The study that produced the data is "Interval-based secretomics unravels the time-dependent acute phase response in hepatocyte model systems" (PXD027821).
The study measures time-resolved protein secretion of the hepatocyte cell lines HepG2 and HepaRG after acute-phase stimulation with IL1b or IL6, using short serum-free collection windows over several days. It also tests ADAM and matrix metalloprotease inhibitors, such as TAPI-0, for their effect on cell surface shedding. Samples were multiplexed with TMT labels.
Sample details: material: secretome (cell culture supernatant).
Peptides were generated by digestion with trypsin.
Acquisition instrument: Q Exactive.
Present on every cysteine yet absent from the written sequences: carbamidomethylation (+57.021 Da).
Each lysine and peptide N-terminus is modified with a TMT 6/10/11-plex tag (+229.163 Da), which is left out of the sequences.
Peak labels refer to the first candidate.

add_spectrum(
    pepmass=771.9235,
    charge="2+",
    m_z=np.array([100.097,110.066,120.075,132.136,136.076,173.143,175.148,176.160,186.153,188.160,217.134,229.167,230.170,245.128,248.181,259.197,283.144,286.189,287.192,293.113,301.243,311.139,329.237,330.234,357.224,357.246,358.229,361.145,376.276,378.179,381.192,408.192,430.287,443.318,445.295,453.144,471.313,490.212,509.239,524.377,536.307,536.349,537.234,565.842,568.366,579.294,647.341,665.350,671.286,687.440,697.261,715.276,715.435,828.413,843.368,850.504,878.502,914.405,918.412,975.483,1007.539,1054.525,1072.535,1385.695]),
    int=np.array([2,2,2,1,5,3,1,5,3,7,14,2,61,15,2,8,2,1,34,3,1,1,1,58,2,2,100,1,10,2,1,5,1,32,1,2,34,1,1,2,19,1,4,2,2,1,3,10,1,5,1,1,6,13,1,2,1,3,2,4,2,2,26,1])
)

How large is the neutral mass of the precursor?
The calculation (m/z − 1.00728) × 2 returns 1541.832 Da.

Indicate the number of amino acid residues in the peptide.
Length: 9 residues.

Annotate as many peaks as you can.
376.276 (y1), 536.307 (y2), 665.350 (y3), 828.413 (y4), 975.483 (y5), 1072.535 (y6), 287.192 (b1), 358.229 (b2), 471.313 (b3), 568.366 (b4), 715.435 (b5), 878.502 (b6), 1007.539 (b7), 647.341 (y3-H2O), 1054.525 (y6-H2O), 259.197 (a1), 330.234 (a2), 443.318 (a3), 687.440 (a5), 850.504 (a6), 217.134 (internal-PF-CO), 245.128 (internal-PF), 283.144 (internal-FY-CO), 293.113 (internal-YE), 311.139 (internal-FY), 408.192 (internal-PFY), 453.144 (internal-YEC), 537.234 (internal-PFYE), 697.261 (internal-PFYEC), 136.076 (imm Y), 230.170 (cleaved tag)

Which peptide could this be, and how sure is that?
GAIPFYECK
Certainty: secure, 99%
Could also be: none in contention

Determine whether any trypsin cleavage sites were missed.
No missed cleavages.

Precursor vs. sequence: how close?
The error is +0.4 ppm, given a calculated m/z of 771.9232.